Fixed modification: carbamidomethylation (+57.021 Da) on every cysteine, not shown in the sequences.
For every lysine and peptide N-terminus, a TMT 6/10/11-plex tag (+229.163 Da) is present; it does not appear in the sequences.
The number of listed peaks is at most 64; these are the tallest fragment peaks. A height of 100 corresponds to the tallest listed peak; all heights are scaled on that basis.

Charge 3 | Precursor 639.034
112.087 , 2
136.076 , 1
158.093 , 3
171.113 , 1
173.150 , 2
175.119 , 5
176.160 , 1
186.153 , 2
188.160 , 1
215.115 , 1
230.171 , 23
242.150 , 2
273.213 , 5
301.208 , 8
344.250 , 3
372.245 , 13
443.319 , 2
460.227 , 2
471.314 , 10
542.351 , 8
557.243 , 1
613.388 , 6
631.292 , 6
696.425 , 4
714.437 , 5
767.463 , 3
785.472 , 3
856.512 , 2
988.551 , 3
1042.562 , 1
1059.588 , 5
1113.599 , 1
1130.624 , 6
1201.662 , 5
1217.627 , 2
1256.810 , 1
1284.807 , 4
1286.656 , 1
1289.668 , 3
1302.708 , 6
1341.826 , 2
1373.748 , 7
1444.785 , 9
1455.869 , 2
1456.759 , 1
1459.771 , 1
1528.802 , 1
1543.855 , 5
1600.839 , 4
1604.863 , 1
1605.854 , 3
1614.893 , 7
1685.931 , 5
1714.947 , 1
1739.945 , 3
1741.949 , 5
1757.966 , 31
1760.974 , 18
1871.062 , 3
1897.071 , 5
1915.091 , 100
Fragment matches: 175.12 = y1+, 460.23 = y6+, 631.29 = y8+, 988.55 = y9+, 1059.59 = y10+, 1130.62 = y11+, 1201.66 = y12+, 1302.71 = y13+, 1373.75 = y14+, 1444.79 = y15+, 1543.86 = y16+, 1614.89 = y17+, 301.21 = b1+, 372.25 = b2+, 471.31 = b3+, 542.35 = b4+, 613.39 = b5+, 714.44 = b6+, 785.47 = b7+, 856.51 = b8+, 1284.81 = b10+, 1341.83 = b11+, 1455.87 = b12+, 158.09 = y1-NH3+, 215.12 = y2-NH3+, 557.24 = y7-NH3+, 1042.56 = y10-NH3+, 1113.60 = y11-NH3+, 696.43 = b6-H2O+, 767.46 = b7-H2O+, 273.21 = a1+, 344.25 = a2+, 443.32 = a3+, 1256.81 = a10+, 1915.09 = p+, 171.11 = int AV, 242.15 = int AVA, 112.09 = immonium R-NH3, 230.17 = whole tag
Suggested sequence: AAVAATAAAKGNGGGGGR
Reliability: very strong, 99%
Modifications: only the fixed ones
Theoretical neutral mass: 1914.0801 Da
Species: Homo sapiens
Measured neutral mass: 1914.080 Da

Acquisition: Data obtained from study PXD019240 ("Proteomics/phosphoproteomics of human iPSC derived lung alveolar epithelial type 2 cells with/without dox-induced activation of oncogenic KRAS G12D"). Sample: Homo sapiens. Conditions of this sample: strain: iPSC line with NKX2-1 GFP and SFTPC tdTomato reporters; material: iPSC-derived alveolar epithelial type 2 cells; genotype: doxycycline-inducible KRAS G12D in AAVS1; extract: whole proteome; tmt mix: doxycycline vs vehicle. Digestion protease: trypsin. Recorded on Q Exactive HF-X. Charge deconvolution was applied to those fragments whose charge was readable.